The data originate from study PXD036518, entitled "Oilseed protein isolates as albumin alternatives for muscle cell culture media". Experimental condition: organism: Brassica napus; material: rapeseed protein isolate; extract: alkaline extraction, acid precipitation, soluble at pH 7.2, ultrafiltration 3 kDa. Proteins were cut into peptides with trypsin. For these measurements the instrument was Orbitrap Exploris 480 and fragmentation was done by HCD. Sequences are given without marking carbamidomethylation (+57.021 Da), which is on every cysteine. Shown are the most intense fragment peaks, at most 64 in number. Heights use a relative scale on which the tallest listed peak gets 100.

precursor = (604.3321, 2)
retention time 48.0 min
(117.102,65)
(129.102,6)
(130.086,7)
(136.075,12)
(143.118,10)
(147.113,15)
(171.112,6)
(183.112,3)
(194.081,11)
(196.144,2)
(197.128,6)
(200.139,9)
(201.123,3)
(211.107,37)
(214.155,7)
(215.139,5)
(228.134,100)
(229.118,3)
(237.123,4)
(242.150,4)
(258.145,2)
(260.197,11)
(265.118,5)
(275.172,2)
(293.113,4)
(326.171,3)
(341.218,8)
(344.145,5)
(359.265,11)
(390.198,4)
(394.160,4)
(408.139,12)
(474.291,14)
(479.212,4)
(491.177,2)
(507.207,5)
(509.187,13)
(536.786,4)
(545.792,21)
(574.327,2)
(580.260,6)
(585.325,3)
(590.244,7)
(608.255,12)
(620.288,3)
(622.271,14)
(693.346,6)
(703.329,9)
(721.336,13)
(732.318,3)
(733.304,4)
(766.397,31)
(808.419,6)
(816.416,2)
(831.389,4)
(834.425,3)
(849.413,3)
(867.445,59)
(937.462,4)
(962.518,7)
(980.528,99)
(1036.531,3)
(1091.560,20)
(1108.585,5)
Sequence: VQLTYEDVIK, probability 99%
Modifications: none
Chemical formula: C55H90N12O18
Precursor mass error: +0.0 ppm
Share of listed intensity explained: 71%
Residues whose order the peaks leave open: Y5-E6
Peak annotations: [(129.102, "y1-H2O"), (130.086, "y1-NH3"), (136.075, "Y immonium"), (147.113, "y1"), (197.128, "int(LT-H2O)"), (200.139, "a2"), (211.107, "b2-NH3"), (214.155, "int(QL-CO)"), (215.139, "int(LT)"), (228.134, "b2"), (237.123, "int(TY-CO)"), (242.150, "int(QL)"), (260.197, "y2"), (265.118, "int(TY)"), (293.113, "int(YE)"), (341.218, "b3"), (344.145, "int(EDV)"), (359.265, "y3"), (394.160, "int(TYE)"), (408.139, "int(YED)"), (474.291, "y4"), (507.207, "int(YEDV)"), (509.187, "int(TYED)"), (545.792, "y9-H2O²⁺"), (585.325, "y5-H2O"), (766.397, "y6"), (831.389, "b7-H2O"), (867.445, "y7"), (962.518, "y8-H2O"), (980.528, "y8"), (1091.560, "y9-NH3"), (1108.585, "y9")]
Probably mixed in: GIVESFAIDQK (2+, m/z 603.82): b2 171.112, y2 275.172, y3 390.198, y7 808.419, y8 937.462, y9 1036.531